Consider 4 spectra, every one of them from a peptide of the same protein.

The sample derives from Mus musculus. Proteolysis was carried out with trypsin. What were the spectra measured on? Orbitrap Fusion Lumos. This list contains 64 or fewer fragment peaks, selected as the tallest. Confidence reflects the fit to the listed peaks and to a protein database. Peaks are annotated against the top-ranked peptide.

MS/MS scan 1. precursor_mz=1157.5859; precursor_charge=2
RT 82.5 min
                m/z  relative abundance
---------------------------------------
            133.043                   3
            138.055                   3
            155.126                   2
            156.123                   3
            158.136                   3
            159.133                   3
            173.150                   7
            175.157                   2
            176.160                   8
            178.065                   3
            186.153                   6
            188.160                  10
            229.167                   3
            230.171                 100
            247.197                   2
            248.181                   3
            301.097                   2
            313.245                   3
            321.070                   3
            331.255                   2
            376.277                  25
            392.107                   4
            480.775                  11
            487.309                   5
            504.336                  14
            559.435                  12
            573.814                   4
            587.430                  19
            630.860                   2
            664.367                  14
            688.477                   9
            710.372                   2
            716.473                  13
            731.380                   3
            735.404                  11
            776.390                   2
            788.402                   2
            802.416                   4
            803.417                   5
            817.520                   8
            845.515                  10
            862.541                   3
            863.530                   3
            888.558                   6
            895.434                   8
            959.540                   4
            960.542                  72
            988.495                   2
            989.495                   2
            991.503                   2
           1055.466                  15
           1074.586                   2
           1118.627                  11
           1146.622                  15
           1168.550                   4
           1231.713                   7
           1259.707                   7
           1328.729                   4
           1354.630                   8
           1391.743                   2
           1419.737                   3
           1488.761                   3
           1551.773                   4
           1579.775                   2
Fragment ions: [(376.28, "y1+"), (504.34, "y2+"), (664.37, "y3+"), (735.40, "y4+"), (895.43, "y5+"), (1055.47, "y6+"), (1168.55, "y7+"), (1354.63, "y8+"), (587.43, "b1+"), (716.47, "b2+"), (845.52, "b3+"), (960.54, "b4+"), (1146.62, "b5+"), (1259.71, "b6+"), (1419.74, "b7+"), (710.37, "b7++"), (1579.78, "b8+"), (487.31, "y2-NH3+"), (559.44, "a1+"), (688.48, "a2+"), (817.52, "a3+"), (1118.63, "a5+"), (1231.71, "a6+"), (1391.74, "a7+"), (1551.77, "a8+"), (321.07, "C[+57.0215]C[+57.0215] internal"), (392.11, "C[+57.0215]C[+57.0215]A internal"), (133.04, "imm(C(cam))"), (230.17, "intact tag")]
Shortlist:
- [+229.1629]-K[+229.1629]EEDWIC[+57.0215]C[+57.0215]AC[+57.0215]QK[+229.1629], secure, 99%

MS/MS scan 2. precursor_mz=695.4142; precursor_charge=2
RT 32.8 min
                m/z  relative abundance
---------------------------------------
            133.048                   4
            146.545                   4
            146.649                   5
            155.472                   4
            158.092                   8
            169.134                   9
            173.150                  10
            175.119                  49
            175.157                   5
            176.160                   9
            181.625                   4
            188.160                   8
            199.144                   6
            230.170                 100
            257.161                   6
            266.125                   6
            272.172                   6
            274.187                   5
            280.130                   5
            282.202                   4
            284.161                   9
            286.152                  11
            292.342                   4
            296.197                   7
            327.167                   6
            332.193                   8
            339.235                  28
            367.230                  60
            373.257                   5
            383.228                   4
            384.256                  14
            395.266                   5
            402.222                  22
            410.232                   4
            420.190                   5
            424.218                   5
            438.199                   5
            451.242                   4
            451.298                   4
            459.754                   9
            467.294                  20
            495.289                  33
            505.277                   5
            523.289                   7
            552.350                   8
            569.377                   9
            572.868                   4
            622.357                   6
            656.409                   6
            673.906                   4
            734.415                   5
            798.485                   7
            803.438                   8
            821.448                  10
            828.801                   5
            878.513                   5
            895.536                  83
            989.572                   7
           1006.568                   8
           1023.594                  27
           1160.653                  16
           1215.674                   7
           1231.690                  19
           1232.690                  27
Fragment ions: [(175.12, "y1+"), (274.19, "y2+"), (373.26, "y3+"), (569.38, "y5+"), (656.41, "y6+"), (798.49, "y8+"), (895.54, "y9+"), (1023.59, "y10+"), (367.23, "b1+"), (495.29, "b2+"), (734.42, "b5+"), (821.45, "b6+"), (459.75, "b7++"), (158.09, "y1-NH3+"), (257.16, "y2-NH3+"), (552.35, "y5-NH3+"), (878.51, "y9-NH3+"), (1006.57, "y10-NH3+"), (803.44, "b6-H2O+"), (402.22, "b6-H2O++"), (451.24, "b7-NH3++"), (339.24, "a1+"), (467.29, "a2+"), (199.14, "VV internal"), (284.16, "SPV internal"), (296.20, "PVV internal"), (327.17, "PAAS internal"), (383.23, "SPVV internal"), (395.27, "PVVV internal"), (424.22, "PAASP internal"), (523.29, "PAASPV internal"), (230.17, "intact tag")]
Shortlist:
- [+229.1629]-HQPAASPVVVR, secure, 99%

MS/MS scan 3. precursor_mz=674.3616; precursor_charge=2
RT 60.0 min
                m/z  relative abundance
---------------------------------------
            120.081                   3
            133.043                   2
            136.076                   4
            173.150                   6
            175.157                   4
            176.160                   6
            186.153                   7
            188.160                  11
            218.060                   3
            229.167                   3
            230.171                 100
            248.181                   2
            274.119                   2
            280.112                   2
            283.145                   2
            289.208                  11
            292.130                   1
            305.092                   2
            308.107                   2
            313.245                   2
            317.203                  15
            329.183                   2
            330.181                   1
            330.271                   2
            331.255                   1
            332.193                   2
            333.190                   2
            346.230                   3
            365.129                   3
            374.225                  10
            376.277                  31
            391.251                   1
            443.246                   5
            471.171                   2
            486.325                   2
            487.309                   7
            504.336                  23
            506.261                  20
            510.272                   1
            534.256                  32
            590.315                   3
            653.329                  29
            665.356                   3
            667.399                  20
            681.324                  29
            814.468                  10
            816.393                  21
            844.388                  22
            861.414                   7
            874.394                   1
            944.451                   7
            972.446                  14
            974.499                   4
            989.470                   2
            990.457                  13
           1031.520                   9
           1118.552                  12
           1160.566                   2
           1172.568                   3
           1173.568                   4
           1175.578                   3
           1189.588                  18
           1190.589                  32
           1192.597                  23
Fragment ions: [(376.28, "y1+"), (504.34, "y2+"), (667.40, "y3+"), (814.47, "y4+"), (974.50, "y5+"), (1031.52, "y6+"), (317.20, "b1+"), (374.23, "b2+"), (534.26, "b3+"), (681.32, "b4+"), (844.39, "b5+"), (972.45, "b6+"), (486.33, "y2-H2O+"), (487.31, "y2-NH3+"), (289.21, "a1+"), (346.23, "a2+"), (506.26, "a3+"), (653.33, "a4+"), (816.39, "a5+"), (944.45, "a6+"), (665.36, "precursor-H2O++"), (218.06, "GC[+57.0215] internal"), (280.11, "C[+57.0215]F-CO internal"), (292.13, "YQ internal"), (308.11, "C[+57.0215]F internal"), (365.13, "GC[+57.0215]F internal"), (471.17, "C[+57.0215]FY internal"), (120.08, "imm(F)"), (133.04, "imm(C(cam))"), (136.08, "imm(Y)"), (230.17, "intact tag")]
Shortlist:
- [+229.1629]-SGC[+57.0215]FYQK[+229.1629], secure, 99%

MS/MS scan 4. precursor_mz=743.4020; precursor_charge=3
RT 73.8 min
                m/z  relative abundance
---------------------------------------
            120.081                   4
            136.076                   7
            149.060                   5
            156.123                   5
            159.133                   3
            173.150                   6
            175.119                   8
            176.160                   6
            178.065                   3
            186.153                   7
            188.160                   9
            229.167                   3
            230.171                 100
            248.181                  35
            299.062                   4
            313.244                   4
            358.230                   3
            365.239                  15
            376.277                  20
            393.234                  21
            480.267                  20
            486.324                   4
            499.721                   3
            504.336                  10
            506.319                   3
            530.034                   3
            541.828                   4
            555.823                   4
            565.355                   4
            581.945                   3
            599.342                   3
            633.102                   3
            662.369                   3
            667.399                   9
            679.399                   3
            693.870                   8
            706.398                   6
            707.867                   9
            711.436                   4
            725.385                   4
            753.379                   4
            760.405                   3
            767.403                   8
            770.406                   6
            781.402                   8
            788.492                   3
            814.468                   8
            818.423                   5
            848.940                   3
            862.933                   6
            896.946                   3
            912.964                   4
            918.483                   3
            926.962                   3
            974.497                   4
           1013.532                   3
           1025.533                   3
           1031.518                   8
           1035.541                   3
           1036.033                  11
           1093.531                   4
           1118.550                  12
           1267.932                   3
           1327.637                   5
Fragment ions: [(376.28, "y1+"), (504.34, "y2+"), (667.40, "y3+"), (814.47, "y4+"), (974.50, "y5+"), (1031.52, "y6+"), (1118.55, "y7+"), (818.42, "y9++"), (918.48, "y11++"), (393.23, "b1+"), (480.27, "b2+"), (753.38, "b4+"), (555.82, "b5++"), (599.34, "b6++"), (707.87, "b8++"), (781.40, "b9++"), (862.93, "b10++"), (926.96, "b11++"), (486.32, "y2-H2O+"), (365.24, "a1+"), (565.36, "a3+"), (725.39, "a4+"), (120.08, "imm(F)"), (136.08, "imm(Y)"), (230.17, "intact tag")]
Shortlist:
- [+229.1629]-YSIC[+57.0215]K[+229.1629]SGC[+57.0215]FYQK[+229.1629], secure, 99%

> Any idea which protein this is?
Myelin-associated oligodendrocyte basic protein (Mobp, Q9D2P8).

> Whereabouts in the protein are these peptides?
YSICKSGCFYQK (44-55), SGCFYQK (49-55), KEEDWICCACQK (56-67), HQPAASPVVVR (80-90).

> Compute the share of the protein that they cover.
35 of 170 amino acid residues (21%).